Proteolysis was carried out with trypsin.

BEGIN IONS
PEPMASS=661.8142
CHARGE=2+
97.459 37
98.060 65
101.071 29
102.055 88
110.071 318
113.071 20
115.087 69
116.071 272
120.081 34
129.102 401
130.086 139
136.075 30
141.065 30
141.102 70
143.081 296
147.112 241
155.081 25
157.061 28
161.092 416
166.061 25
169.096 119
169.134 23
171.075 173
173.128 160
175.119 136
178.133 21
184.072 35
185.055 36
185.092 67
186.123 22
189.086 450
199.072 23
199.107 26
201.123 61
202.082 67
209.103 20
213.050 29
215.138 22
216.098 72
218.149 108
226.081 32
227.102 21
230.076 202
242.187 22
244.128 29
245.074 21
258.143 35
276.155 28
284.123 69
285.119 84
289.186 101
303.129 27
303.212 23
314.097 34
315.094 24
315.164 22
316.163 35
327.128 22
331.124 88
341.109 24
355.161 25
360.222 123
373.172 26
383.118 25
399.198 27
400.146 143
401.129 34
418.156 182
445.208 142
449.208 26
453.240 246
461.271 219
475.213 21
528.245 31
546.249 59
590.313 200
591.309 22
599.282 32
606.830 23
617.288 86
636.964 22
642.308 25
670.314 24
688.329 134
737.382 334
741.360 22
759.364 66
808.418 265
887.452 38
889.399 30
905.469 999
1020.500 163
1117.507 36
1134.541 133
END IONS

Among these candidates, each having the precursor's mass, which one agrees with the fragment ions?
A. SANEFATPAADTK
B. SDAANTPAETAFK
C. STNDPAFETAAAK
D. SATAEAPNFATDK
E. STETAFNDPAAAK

Result: C, STNDPAFETAAAK.

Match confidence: 99%
Ion assignments: 147.112 is y1; 218.149 is y2; 289.186 is y3; 360.222 is y4; 461.271 is y5; 590.313 is y6; 737.382 is y7; 808.418 is y8; 905.469 is y9; 453.240 is y9^2; 1020.500 is y10; 1134.541 is y11; 189.086 is b2; 303.129 is b3; 418.156 is b4; 129.102 is y1-18; 130.086 is y1-17; 201.123 is y2-17; 887.452 is y9-18; 1117.507 is y11-17; 171.075 is b2-18; 285.119 is b3-18; 400.146 is b4-18; 401.129 is b4-17; 161.092 is a2; 115.087 is int(AA-28); 141.102 is int(PA-28); 143.081 is int(AA); 169.096 is int(PA); 202.082 is int(ND-28); 216.098 is int(TN); 230.076 is int(ND); 244.128 is int(TAA); 284.123 is int(DPA); 315.164 is int(TAAA); 316.163 is int(PAF); 327.128 is int(NDP); 331.124 is int(TND); 373.172 is int(ETAA); 445.208 is int(PAFE); 617.288 is int(PAFETA); 102.055 is imm. E; 120.081 is imm. F